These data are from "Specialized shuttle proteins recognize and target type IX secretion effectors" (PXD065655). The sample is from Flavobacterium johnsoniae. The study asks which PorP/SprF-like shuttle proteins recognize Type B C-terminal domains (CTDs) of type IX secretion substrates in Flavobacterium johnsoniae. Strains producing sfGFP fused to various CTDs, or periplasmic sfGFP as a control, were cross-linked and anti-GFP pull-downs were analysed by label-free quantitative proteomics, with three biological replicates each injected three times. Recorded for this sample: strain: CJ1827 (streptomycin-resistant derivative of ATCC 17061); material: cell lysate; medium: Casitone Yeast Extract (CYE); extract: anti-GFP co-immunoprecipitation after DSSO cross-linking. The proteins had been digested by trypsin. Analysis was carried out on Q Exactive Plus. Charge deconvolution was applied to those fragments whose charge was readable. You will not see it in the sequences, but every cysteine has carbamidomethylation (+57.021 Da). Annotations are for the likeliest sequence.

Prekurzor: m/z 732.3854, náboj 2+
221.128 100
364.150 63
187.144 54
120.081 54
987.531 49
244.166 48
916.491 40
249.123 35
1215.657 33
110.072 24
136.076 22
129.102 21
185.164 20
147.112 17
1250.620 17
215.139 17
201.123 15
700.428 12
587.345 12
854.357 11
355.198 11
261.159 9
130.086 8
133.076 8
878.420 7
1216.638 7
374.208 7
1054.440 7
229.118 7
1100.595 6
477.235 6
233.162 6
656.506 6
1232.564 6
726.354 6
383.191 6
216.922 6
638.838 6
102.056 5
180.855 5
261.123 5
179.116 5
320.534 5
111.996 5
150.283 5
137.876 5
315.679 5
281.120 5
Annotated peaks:
| m/z | ion |
|---|---|
| 147.112 | y1 +K |
| 244.166 | y2 +P |
| 587.345 | y5 +TLE |
| 700.428 | y6 +I |
| 916.491 | y8 +SE |
| 987.531 | y9 +A |
| 1215.657 | y11 +DL |
| 249.123 | b2 +TF |
| 364.150 | b3 +D |
| 477.235 | b4 +L |
| 129.102 | y1-18 |
| 130.086 | y1-17 |
| 355.198 | y3-18 |
| 221.128 | a2 |
| 187.144 | internal IT-28 |
| 201.123 | internal DL-28 |
| 215.139 | internal IT |
| 229.118 | internal DL |
| 102.056 | E immonium |
| 120.081 | F immonium |
Putative IDs:
1. TFDLASEITLEPK, 99%
Monoisotopic mass: 1462.7555 Da; Error: +0.5 ppm; Matched intensity: 72%; Backbone bonds with an ion: 8 of 12; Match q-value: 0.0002; From protein: Glycosidase (SAMN05444388_101546, A0A1M5GSC5); Protein positions: 600-612; Organism: Flavobacterium johnsoniae; Observed mass: 1462.756 Da